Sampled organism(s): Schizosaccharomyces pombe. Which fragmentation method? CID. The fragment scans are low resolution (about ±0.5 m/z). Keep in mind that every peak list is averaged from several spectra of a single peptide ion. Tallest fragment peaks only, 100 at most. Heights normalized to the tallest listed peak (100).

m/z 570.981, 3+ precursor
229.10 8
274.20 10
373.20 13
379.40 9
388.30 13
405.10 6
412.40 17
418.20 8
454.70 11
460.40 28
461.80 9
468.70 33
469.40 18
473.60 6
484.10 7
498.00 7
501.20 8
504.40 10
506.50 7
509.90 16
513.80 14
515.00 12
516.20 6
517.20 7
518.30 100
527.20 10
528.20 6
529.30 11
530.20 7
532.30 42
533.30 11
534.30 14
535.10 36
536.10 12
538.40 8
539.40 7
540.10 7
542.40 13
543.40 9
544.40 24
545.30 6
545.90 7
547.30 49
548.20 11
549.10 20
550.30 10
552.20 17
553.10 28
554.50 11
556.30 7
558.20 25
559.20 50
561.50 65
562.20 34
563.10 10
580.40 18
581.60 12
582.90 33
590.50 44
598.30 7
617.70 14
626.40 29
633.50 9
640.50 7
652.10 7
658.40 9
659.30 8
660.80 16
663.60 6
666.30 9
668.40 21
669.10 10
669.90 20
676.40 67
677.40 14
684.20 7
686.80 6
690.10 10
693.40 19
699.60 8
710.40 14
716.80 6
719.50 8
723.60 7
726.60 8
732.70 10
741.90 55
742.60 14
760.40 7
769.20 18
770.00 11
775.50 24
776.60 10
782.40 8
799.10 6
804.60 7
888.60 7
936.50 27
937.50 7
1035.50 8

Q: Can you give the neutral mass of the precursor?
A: 1709.921 Da. Working: subtract the proton mass 1.00728 from the m/z, then multiply by 3.

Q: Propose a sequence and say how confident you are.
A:
1. NNFRPPPLVESSVVR, probability 0.99

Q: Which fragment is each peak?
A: 229.10 (b2), 274.20 (y2), 373.20 (y3), 388.30 (y7++), 412.40 (b7++), 460.40 (y4), 468.70 (b8++), 518.30 (b9++), 529.30 (y5-H2O), 532.30 (b4), 533.30 (b4 isotope), 547.30 (y5), 548.20 (y5 isotope), 582.90 (b10++), 590.50 (y11++), 626.40 (b11++), 658.40 (y6-H2O), 668.40 (y12++), 669.90 (b12++), 676.40 (y6), 677.40 (y6 isotope), 719.50 (b13++), 741.90 (y13++), 769.20 (b14++), 775.50 (y7), 776.60 (y7 isotope), 799.10 (y14++), 888.60 (y8), 936.50 (b8), 937.50 (b8 isotope)

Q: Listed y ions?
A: y2, y3, y4, y5, y6, y7, y8, y11, y12, y13 and y14.

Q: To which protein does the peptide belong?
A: Dimethyladenosine transferase (dim1, Q9USU2), residues 188 to 202.

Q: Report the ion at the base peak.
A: Assignment for m/z 518.30: b9++, i.e. the first 9 residues (NNFRPPPLV), charge 2+.